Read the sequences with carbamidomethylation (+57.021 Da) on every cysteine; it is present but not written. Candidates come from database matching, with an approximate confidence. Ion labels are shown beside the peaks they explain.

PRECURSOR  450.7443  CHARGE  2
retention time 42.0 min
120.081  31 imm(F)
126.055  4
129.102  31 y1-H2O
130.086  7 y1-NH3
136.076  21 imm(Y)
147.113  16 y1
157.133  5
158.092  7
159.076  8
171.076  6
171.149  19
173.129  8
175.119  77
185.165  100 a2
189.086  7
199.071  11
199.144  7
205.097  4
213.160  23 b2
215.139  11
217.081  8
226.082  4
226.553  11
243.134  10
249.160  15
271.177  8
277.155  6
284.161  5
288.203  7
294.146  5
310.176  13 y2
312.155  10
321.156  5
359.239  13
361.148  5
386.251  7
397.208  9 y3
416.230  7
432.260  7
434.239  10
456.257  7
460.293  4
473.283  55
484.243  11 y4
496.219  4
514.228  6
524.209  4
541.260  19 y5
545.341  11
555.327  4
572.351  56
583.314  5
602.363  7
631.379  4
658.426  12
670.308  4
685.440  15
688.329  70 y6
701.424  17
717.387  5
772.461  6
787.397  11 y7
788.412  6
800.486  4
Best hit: LVFGSSYK
ID confidence: secure
Mods: none; Molecular formula: C43H65N9O12; Calculated monoisotopic mass: 899.4753 Da; Intensity explained: 40%; Cleavages seen: 7 of 7; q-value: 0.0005; From protein: ABC-type cobalamin/Fe3+-siderophore transport system, ATPase component (Ferpe_1081, H9UCE3); Position in protein: 116-123; Protein's organism: Fervidobacterium pennivorans; Neutral mass: 899.474 Da
Probable co-eluting peptide: ESIVNAIR [z=2] - y1 175.119, b2 217.081, y2 288.203, y3 359.239, y4 473.283, y5 572.351, y6 685.440

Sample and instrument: Source organism: Fervidobacterium pennivorans DSM 9078. Sample details: strain: DSM 9078; genome: CP003260. Protease: trypsin. Measured on Orbitrap Exploris 480.